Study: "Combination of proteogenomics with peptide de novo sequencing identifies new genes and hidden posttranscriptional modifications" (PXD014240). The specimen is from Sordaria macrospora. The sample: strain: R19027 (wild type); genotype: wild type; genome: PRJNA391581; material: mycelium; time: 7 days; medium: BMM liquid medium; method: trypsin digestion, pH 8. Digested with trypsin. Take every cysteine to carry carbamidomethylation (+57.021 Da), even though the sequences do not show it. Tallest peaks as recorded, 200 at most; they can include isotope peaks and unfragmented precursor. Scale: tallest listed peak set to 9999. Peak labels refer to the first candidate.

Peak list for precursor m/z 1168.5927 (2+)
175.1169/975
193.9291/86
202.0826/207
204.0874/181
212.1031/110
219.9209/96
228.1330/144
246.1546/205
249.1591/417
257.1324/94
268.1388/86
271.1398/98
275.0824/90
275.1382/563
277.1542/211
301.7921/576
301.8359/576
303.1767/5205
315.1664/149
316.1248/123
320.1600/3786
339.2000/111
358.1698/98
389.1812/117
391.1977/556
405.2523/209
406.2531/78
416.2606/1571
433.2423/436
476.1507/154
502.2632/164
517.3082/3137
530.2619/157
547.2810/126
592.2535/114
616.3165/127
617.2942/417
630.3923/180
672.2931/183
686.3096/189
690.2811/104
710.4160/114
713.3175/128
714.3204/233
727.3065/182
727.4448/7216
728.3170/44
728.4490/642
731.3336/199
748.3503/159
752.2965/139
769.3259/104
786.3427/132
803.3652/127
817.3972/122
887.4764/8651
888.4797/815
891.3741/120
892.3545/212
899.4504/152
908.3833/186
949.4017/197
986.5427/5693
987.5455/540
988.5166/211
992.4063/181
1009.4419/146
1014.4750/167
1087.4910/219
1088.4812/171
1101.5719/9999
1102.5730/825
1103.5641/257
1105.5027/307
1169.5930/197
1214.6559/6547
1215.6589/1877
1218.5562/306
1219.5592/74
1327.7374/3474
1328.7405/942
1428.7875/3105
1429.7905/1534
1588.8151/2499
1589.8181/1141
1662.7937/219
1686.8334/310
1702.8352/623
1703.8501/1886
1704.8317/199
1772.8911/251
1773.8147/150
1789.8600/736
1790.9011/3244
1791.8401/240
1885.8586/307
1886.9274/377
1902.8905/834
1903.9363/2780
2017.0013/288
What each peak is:
* 175.1169 = y1
* 246.1546 = y2
* 303.1767 = y3
* 416.2606 = y4
* 517.3082 = y5
* 630.3923 = y6
* 727.4448 = y7
* 887.4764 = y8
* 986.5427 = y9
* 1101.5719 = y10
* 1214.6559 = y11
* 1327.7374 = y12
* 1428.7875 = y13
* 1588.8151 = y14
* 1702.8352 = y15
* 1903.9363 = y17
* 2017.0013 = y18
* 320.1600 = b3
* 433.2423 = b4
* 547.2810 = b5
* 748.3503 = b7
* 908.3833 = b8
* 1009.4419 = b9
* 710.4160 = y7-17
* 1886.9274 = y17-17
* 530.2619 = b5-17
* 616.3165 = b6-18
* 617.2942 = b6-17
* 731.3336 = b7-17
* 891.3741 = b8-17
* 992.4063 = b9-17
* 1105.5027 = b10-17
* 1902.8905 = b17-18
* 202.0826 = internal NS
* 228.1330 = internal LN
* 249.1591 = internal YL-28
* 275.0824 = internal NC
* 277.1542 = internal YL
* 315.1664 = internal LNS
* 316.1248 = internal NSN
* 391.1977 = internal YLN
* 728.4490 = y7 isotope
* 888.4797 = y8 isotope
* 987.5455 = y9 isotope
* 1102.5730 = y10 isotope
* 1215.6589 = y11 isotope
* 1328.7405 = y12 isotope
* 1429.7905 = y13 isotope
* 1589.8181 = y14 isotope
Possible sequences:
1. GVYLNSNCTLLDVCPITIGAR, 0.99
PTMs: only the fixed ones
Molecular formula: C100H166N28O32S2
Monoisotopic mass: 2335.1664 Da
Error: +1.9 ppm
Share of listed intensity explained: 84%
Bond coverage: 18 of 20
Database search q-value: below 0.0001
Observed mass: 2335.171 Da
Residues whose order the peaks leave open: G1-Y3